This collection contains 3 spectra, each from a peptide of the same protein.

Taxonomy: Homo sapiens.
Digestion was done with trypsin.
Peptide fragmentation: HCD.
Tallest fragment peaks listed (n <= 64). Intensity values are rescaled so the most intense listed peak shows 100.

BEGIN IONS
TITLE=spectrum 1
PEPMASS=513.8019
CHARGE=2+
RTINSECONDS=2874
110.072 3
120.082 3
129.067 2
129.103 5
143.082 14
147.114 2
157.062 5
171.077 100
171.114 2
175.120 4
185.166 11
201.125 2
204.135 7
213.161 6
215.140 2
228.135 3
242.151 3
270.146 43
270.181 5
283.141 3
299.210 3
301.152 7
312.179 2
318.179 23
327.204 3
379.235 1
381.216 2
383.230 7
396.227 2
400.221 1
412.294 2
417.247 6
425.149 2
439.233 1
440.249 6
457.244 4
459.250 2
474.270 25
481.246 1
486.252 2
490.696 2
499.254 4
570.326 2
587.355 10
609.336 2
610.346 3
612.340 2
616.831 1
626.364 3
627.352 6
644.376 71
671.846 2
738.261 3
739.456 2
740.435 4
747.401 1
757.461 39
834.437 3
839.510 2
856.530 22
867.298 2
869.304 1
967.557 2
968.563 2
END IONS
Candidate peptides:
1. (+42.01)-QVLGLGVNGK - 99%
Annotated peaks: 147.114 = y1, 204.135 = y2, 318.179 = y3, 417.247 = y4, 474.270 = y5, 587.355 = y6, 644.376 = y7, 757.461 = y8, 379.235 = y8++, 856.530 = y9, 171.077 = b1, 270.146 = b2, 383.230 = b3, 440.249 = b4, 129.103 = y1-H2O, 301.152 = y3-NH3, 400.221 = y4-NH3, 457.244 = y5-NH3, 570.326 = y6-NH3, 627.352 = y7-NH3, 740.435 = y8-NH3, 839.510 = y9-NH3, 143.082 = a1, 242.151 = a2, 171.114 = internal-LG, 185.166 = internal-VL-CO, 213.161 = internal-VL, 228.135 = internal-GLG, 270.181 = internal-VLG, 327.204 = internal-GLGV

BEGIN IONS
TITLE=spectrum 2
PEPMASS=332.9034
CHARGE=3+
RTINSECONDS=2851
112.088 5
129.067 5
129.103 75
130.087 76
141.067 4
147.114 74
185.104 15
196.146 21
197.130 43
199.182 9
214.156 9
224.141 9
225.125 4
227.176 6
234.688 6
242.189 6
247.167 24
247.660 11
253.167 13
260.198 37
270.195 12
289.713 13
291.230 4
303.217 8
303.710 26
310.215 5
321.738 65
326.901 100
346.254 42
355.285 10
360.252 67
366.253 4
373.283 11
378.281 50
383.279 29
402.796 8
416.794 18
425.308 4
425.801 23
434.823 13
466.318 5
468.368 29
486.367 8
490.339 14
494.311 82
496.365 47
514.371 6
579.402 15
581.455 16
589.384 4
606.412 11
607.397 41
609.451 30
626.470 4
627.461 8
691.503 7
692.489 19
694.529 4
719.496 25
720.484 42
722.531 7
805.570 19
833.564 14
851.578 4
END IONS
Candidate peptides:
1. QLIRLLLK - 99%
Annotated peaks: 147.114 = y1, 260.198 = y2, 373.283 = y3, 486.367 = y4, 321.738 = y5++, 378.281 = y6++, 434.823 = y7++, 425.801 = b7++, 129.103 = y1-H2O, 130.087 = y1-NH3, 242.189 = y2-H2O, 224.141 = b2-H2O, 225.125 = b2-NH3, 494.311 = b4-NH3, 247.167 = b4-H2O++, 247.660 = b4-NH3++, 606.412 = b5-H2O, 607.397 = b5-NH3, 303.710 = b5-H2O++, 719.496 = b6-H2O, 720.484 = b6-NH3, 360.252 = b6-H2O++, 833.564 = b7-NH3, 416.794 = b7-H2O++, 214.156 = a2, 326.901 = p-H2O+++, 199.182 = internal-LI-CO, 227.176 = internal-LI, 270.195 = internal-IR, 383.279 = internal-LIR, 496.365 = internal-LIRL, 112.088 = imm R-NH3

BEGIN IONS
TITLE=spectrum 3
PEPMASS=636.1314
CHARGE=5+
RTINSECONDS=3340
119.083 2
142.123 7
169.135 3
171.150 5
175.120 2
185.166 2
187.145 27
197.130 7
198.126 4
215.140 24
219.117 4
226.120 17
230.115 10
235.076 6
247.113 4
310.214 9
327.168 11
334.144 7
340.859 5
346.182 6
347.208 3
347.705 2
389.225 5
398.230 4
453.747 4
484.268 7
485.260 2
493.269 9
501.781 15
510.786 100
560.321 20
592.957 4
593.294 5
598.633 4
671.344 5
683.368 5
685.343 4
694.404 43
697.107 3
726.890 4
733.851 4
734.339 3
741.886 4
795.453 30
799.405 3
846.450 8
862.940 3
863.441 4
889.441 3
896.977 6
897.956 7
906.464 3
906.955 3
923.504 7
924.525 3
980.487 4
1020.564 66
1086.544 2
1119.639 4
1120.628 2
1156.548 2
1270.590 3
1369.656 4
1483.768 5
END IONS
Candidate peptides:
1. LTITQFMNHPWINQSM(+15.99)VVPQTPLHTAR - 99%
Annotated peaks: 175.120 = y1, 347.208 = y3, 484.268 = y4, 694.404 = y6, 347.705 = y6++, 795.453 = y7, 398.230 = y7++, 923.504 = y8, 1020.564 = y9, 510.786 = y9++, 340.859 = y9+++, 1119.639 = y10, 560.321 = y10++, 683.368 = y12++, 726.890 = y13++, 215.140 = b2, 1086.544 = b9, 685.343 = b11++, 741.886 = b12++, 862.940 = b14++, 389.225 = y7-H2O++, 453.747 = y8-NH3++, 501.781 = y9-H2O++, 197.130 = b2-H2O, 310.214 = b3-H2O, 187.145 = a2, 198.126 = internal-PQ-CO, 219.117 = internal-M(+15.99)V-CO, 226.120 = internal-PQ, 230.115 = internal-TQ, 235.076 = internal-SM(+15.99), 247.113 = internal-M(+15.99)V, 327.168 = internal-PQT, 334.144 = internal-SM(+15.99)V, 346.182 = internal-M(+15.99)VV, 863.441 = b14++ iso1

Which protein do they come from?
MAP kinase-activated protein kinase 3 (MAPKAPK3, Q16644).

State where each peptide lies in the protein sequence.
QVLGLGVNGK (48-57), QLIRLLLK (279-286), LTITQFMNHPWINQSMVVPQTPLHTAR (293-319).

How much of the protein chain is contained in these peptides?
Of the 382 residues in the protein, the peptides cover 45, or 12%.